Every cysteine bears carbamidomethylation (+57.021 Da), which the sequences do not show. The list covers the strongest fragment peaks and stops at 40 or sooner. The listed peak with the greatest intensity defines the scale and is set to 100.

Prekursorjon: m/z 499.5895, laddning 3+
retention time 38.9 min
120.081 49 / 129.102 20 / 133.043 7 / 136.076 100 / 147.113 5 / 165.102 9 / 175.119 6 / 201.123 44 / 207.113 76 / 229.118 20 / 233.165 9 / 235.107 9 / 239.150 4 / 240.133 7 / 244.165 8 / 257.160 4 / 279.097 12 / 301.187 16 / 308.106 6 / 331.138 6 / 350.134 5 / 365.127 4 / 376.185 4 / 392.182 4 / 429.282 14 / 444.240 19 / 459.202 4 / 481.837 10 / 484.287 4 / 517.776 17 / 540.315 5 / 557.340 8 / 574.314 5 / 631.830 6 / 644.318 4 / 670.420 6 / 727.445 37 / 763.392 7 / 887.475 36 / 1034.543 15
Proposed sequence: AYDLFCGLQKGPK, very high
Modified residues: only the fixed ones | Chemical formula: C68H105N17O19S | Precursor mass error: -1.8 ppm | Cleavages seen: 11 of 12 | Neutral mass: 1495.747 Da | Residues whose order the peaks leave open: A1-Y2
Fragment matches:
120.081 49 <immonium F> / 129.102 20 <y1-H2O> / 133.043 7 <immonium C(cam)> / 136.076 100 <immonium Y> / 147.113 5 <y1> / 165.102 9 <?> / 175.119 6 <?> / 201.123 44 <internal DL-CO> / 207.113 76 <a2> / 229.118 20 <internal DL> / 233.165 9 <?> / 235.107 9 <b2> / 239.150 4 <?> / 240.133 7 <?> / 244.165 8 <y2> / 257.160 4 <internal QK> / 279.097 12 <internal YD> / 301.187 16 <y3> / 308.106 6 <internal FC> / 331.138 6 <?> / 350.134 5 <b3> / 365.127 4 <internal FCG> / 376.185 4 <internal DLF> / 392.182 4 <internal YDL> / 429.282 14 <y4> / 444.240 19 <y8 2+> / 459.202 4 <internal CGLQ> / 481.837 10 <?> / 484.287 4 <?> / 517.776 17 <y9 2+> / 540.315 5 <y5-NH3> / 557.340 8 <y5> / 574.314 5 <y10 2+> / 631.830 6 <y11 2+> / 644.318 4 <?> / 670.420 6 <y6> / 727.445 37 <y7> / 763.392 7 <?> / 887.475 36 <y8> / 1034.543 15 <y9>

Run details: Conditions of this sample: run type: standard. The fragmentation method was HCD. Material: synthetic peptides.